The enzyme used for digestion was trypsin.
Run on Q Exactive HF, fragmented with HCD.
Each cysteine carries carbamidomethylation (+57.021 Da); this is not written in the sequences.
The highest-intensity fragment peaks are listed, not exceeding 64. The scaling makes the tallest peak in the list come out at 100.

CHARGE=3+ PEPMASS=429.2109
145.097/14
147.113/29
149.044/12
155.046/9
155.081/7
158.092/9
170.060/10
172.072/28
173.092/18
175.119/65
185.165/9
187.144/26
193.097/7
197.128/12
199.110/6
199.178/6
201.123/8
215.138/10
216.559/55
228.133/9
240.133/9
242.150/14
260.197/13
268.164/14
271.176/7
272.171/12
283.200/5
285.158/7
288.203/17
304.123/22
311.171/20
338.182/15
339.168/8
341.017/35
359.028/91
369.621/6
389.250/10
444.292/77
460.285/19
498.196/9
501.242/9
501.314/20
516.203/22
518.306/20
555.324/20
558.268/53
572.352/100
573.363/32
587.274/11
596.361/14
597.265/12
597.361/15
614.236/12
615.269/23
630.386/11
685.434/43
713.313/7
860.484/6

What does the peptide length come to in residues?
10 residues in total.

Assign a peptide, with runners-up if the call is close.
EDRDVLGYYR
Confidence: very high
Runners-up: none

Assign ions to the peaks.
175.119 is y(1), 558.268 is y(4), 615.269 is b(5), 516.203 is b(4), 338.182 is y(2), 597.265 is b(5)-H2O, 587.274 is a(5), 498.196 is b(4)-H2O, 501.242 is y(3), 158.092 is y(1)-NH3

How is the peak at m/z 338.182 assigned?
The peak at m/z 338.182 belongs to y(2), i.e. the last 2 residues (YR), charge 1+.

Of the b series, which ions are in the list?
b4 and b5.

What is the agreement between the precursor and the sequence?
Referenced to the computed m/z of 429.2106, the error is +0.8 ppm.

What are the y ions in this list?
y1, y2, y3 and y4.